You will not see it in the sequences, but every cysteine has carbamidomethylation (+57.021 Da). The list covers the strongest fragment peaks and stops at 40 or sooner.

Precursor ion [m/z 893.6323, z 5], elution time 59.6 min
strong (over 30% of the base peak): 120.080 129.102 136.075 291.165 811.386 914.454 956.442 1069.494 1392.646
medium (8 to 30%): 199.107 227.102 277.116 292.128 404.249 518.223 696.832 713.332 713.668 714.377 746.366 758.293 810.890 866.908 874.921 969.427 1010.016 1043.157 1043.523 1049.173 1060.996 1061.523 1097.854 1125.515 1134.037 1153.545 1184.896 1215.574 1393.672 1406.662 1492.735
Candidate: EKAANSLEAFIFETQDKLYQPEYQEVSTEEQREEISGK
Confidence: 90%
Runners-up: none
Chemical formula: C195H299N49O71
Matched intensity: 69%
Bonds covered: 11 of 37
Protein: Hypoxia up-regulated protein 1 (HYOU1, Q9Y4L1)
Protein positions: 737-774
Species: Homo sapiens
Observed mass: 4463.125 Da
Ions assigned:
120.080: imm(F)
129.102: y1-H2O
136.075: imm(Y)
199.107: int PE-CO
227.102: int PE
277.116: int FE
291.165: y3
292.128: int YQ
404.249: y4
518.223: int YQPE
696.832: y12^2
713.332: y18^3
713.668: y18^3+i
714.377: b7
746.366: y13^2
810.890: y14^2
874.921: y15^2
914.454: b9
956.442: y16^2
1061.523: b10
1069.494: y18^2
1392.646: y12

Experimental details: The sample derives from Homo sapiens. For digestion, trypsin was used. Peptides were fragmented with HCD.